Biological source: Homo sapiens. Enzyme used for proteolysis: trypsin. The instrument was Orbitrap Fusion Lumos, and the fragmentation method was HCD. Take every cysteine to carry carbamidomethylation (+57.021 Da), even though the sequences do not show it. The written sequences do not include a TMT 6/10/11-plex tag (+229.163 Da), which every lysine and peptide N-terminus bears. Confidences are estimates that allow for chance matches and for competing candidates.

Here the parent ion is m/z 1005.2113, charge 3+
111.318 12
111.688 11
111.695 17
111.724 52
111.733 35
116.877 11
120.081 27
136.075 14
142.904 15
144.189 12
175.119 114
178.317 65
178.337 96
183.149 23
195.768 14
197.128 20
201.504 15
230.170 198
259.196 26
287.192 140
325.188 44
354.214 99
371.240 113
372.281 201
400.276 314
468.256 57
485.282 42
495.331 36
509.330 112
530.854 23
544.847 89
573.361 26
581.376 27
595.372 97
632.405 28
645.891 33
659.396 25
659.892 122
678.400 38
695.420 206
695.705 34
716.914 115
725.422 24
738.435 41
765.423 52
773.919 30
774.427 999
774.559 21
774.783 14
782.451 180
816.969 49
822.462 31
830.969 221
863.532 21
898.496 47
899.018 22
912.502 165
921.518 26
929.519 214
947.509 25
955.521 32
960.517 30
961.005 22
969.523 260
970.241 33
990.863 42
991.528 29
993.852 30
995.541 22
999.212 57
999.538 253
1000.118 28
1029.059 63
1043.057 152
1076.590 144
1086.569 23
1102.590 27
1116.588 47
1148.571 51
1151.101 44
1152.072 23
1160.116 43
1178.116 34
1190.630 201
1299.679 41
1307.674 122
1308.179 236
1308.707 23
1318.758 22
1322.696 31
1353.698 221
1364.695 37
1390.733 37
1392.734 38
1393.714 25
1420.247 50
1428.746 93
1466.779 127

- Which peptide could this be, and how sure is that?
  #1 GLPYKATENDIYNFFSPLNPVR [near certain]

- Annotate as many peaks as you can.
  120.081 imm. F; 136.075 imm. Y; 175.119 y1; 197.128 internal-PV; 230.170 tag ion; 259.196 a1; 287.192 b1; 325.188 internal-PLN; 354.214 y3-NH3; 371.240 y3; 372.281 a2; 400.276 b2; 468.256 y4-NH3; 485.282 y4; 509.330 b5++; 544.847 b6++; 595.372 b7++; 659.396 internal-KATE; 659.892 b8++; 678.400 y6-NH3; 695.420 y6; 716.914 b9++; 765.423 y7-NH3; 774.427 b10++; 782.451 y7; 822.462 b11-NH3++; 830.969 b11++; 912.502 b12++; 929.519 y8; 960.517 b13-H2O++; 961.005 b13-NH3++; 969.523 b13++; 999.212 prec-H2O+++; 999.538 prec-NH3+++; 1043.057 b14++; 1076.590 y9; 1116.588 b15++; 1151.101 b16-H2O++; 1160.116 b16++; 1190.630 y10; 1307.674 y20++; 1308.179 y20++ iso1; 1353.698 y11; 1420.247 b21++; 1466.779 y12

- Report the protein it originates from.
  Heterogeneous nuclear ribonucleoprotein F (HNRNPF, P52597), residues 295 to 316.

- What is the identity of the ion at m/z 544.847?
  The signal at m/z 544.847 is annotated b6++: the first 6 residues (GLPYKA), charge 2+.

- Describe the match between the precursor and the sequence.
  Expected m/z 1005.2111; deviation +0.2 ppm.